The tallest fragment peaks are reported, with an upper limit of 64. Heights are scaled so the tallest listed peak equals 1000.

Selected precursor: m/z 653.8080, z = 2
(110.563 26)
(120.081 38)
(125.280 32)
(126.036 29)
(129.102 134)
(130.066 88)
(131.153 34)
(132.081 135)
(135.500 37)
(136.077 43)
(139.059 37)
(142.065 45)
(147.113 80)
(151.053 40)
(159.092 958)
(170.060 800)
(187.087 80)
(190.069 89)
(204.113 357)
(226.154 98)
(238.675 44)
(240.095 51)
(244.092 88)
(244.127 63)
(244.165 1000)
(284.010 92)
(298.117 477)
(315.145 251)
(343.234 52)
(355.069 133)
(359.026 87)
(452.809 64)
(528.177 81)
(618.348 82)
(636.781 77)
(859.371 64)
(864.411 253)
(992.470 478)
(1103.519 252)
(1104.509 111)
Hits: {"WQQDMSTSVPK": "high, 99%"}
Mods: none
Calculated monoisotopic mass: 1305.6023 Da
Explained intensity: 57%
Neutral mass: 1305.601 Da
Order not shown by the fragments: W1-Q2, D4-M5, S6-S8
Peak annotations: 147.113 -> y1; 244.165 -> y2; 343.234 -> y3; 618.348 -> y6; 864.411 -> y8; 992.470 -> y9; 315.145 -> b2; 129.102 -> y1-H2O; 226.154 -> y2-H2O; 298.117 -> b2-NH3; 244.092 -> int(QD); 159.092 -> Imm-W

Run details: The analysed material came from Homo sapiens. For digestion, trypsin was used. Fragmentation = HCD.